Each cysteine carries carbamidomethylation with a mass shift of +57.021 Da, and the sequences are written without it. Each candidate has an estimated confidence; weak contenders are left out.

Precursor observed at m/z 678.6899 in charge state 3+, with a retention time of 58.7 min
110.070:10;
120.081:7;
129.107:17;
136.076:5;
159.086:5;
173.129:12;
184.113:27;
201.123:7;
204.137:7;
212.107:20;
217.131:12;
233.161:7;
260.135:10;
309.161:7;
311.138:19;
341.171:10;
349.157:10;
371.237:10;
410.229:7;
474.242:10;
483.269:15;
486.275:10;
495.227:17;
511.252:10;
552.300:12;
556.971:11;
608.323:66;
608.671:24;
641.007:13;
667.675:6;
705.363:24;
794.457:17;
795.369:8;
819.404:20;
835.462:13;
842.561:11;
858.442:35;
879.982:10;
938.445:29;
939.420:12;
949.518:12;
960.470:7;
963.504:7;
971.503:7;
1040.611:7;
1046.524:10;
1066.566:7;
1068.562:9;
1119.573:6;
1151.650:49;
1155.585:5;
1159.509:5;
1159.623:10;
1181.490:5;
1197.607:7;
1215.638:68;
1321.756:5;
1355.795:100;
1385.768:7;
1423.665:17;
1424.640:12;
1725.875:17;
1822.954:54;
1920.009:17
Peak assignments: y11 at 1215.64, y11²⁺ at 608.32, y17 at 1822.95, y11-CH4SO at 1151.65, y8 at 858.44, b8 at 819.40, b2 at 212.11, y18 at 1920.01, y16 at 1725.88, b4-NH3 at 349.16, b10-NH3 at 1046.52, imm H at 110.07, y9²⁺ at 486.28, imm F at 120.08, y2 at 204.14, b3 at 309.16, y13 at 1385.77, y13-CH4SO at 1321.76
Top hit: NPPGPWGLPFIGHM[+15.9949]LTVGK (prob. 90%)
Mods: oxidation on M14
Chemical formula: C96H144N24O23S
Bond coverage: 8 of 18
Measured neutral mass: 2033.048 Da

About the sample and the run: Protein cleavage by trypsin.